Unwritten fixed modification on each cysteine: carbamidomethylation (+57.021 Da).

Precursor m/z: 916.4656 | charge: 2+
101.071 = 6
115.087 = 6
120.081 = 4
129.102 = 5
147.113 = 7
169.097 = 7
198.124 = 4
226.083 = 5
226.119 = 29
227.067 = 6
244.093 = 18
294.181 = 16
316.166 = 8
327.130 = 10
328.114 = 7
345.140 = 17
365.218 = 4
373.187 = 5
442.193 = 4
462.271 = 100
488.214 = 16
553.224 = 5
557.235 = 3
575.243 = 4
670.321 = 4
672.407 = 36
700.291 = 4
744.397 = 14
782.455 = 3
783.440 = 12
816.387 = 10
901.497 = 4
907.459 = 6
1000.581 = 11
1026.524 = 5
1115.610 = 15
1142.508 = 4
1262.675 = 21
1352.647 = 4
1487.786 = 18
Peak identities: 147.11 y1, 294.18 y2, 365.22 y3, 462.27 y4, 672.41 y6, 1000.58 y9, 1115.61 y10, 1262.68 y11, 1487.79 y13, 744.40 y13^2, 244.09 b2, 345.14 b3, 442.19 b4, 129.10 y1-18, 783.44 y7-17, 226.08 b2-18, 227.07 b2-17, 327.13 b3-18, 328.11 b3-17, 553.22 b5-17, 700.29 b6-17, 1142.51 b10-18, 1352.65 b12-18, 101.07 a1, 907.46 precursor-18^2, 169.10 internal PA, 198.12 internal PQ-28, 226.12 internal PQ, 316.17 internal PAF, 373.19 internal PQF, 488.21 internal PQFD, 575.24 internal PQFDS, 120.08 imm F
Top candidate: QDTPQFDSIQPIPAFK
Confidence: 99%
Other candidates: none close
Modifications: none
Formula: C84H126N20O26
Monoisotopic mass: 1830.9152 Da
Precursor mass error: +0.8 ppm
Matched intensity: 92%
Cleavages seen: 11 of 15
Specificity: one end was not made by the enzyme

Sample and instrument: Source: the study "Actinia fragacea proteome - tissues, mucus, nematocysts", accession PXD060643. The sample under study is from Actinia fragacea. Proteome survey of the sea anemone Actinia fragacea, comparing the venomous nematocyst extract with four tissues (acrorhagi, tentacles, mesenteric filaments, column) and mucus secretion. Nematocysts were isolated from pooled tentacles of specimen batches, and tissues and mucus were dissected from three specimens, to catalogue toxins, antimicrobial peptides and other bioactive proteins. Recorded for this sample: extract: SDT buffer protein extract, trypsin digest. Protease: trypsin. Spectra were acquired by HCD fragmentation; the instrument was Q Exactive HF.